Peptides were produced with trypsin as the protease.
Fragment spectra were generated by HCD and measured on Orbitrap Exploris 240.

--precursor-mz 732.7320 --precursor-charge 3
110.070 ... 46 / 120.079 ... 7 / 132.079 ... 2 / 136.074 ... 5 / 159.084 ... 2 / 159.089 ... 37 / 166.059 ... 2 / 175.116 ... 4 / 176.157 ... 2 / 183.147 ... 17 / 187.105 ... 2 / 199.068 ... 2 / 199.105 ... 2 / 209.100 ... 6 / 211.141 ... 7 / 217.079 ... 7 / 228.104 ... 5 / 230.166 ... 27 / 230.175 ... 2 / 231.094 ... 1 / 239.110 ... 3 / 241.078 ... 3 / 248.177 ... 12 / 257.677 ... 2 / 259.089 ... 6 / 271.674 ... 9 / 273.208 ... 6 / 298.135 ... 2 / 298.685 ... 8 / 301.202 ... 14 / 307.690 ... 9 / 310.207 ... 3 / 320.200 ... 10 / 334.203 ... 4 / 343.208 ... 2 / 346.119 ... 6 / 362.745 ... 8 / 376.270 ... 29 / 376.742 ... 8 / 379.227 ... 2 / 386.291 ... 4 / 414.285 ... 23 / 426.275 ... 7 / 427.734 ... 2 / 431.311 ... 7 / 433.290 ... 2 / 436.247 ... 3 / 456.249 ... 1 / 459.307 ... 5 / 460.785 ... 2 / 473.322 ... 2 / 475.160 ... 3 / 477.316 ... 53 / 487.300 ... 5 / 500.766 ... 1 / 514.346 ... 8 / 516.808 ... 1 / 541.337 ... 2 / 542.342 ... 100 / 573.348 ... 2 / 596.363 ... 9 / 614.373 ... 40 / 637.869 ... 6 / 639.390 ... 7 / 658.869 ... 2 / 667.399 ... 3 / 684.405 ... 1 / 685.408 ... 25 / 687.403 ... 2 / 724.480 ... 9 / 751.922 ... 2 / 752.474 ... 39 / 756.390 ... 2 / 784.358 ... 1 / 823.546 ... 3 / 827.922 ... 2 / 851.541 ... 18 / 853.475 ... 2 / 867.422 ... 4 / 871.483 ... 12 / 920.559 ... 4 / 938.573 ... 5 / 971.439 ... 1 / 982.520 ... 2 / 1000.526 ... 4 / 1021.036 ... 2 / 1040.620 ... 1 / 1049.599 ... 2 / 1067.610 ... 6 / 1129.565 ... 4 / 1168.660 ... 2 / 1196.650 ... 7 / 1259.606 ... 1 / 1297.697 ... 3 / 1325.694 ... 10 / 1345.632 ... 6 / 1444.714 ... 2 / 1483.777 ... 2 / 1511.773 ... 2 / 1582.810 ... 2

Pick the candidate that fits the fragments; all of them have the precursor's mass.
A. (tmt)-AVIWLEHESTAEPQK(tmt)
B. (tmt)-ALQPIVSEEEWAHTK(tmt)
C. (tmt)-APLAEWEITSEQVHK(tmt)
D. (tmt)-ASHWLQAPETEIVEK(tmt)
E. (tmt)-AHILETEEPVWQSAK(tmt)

B
b and y ions matched to peaks: 2 for A, 26 for B, 2 for C, 2 for D and 2 for E.

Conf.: 0.99
Annotation: 376.270 y1, 477.316 y2, 614.373 y3, 307.690 y3²⁺, 685.408 y4, 343.208 y4²⁺, 871.483 y5, 436.247 y5²⁺, 1000.526 y6, 500.766 y6²⁺, 1129.565 y7, 1345.632 y9, 1444.714 y10, 827.922 y12²⁺, 301.202 b1, 414.285 b2, 542.342 b3, 639.390 b4, 752.474 b5, 851.541 b6, 938.573 b7, 1067.610 b8, 1196.650 b9, 1325.694 b10, 1511.773 b11, 1582.810 b12, 459.307 y2-H2O, 596.363 y3-H2O, 298.685 y3-H2O²⁺, 667.399 y4-H2O, 334.203 y4-H2O²⁺, 853.475 y5-H2O, 427.734 y5-NH3²⁺, 982.520 y6-H2O, 920.559 b7-H2O, 1049.599 b8-H2O, 273.208 a1, 386.291 a2, 514.346 a3, 724.480 a5, 823.546 a6, 1168.660 a9, 1297.697 a10, 1483.777 a11, 183.147 int(PI-CO), 187.105 int(VS), 199.068 int(SE-H2O), 209.100 int(AH), 211.141 int(PI), 217.079 int(SE), 231.094 int(EE-CO), 239.110 int(HT), 241.078 int(EE-H2O), 259.089 int(EE), 310.207 int(PIV), 346.119 int(SEE), 475.160 int(SEEE), 110.070 immonium H, 159.089 immonium W, 230.166 intact tag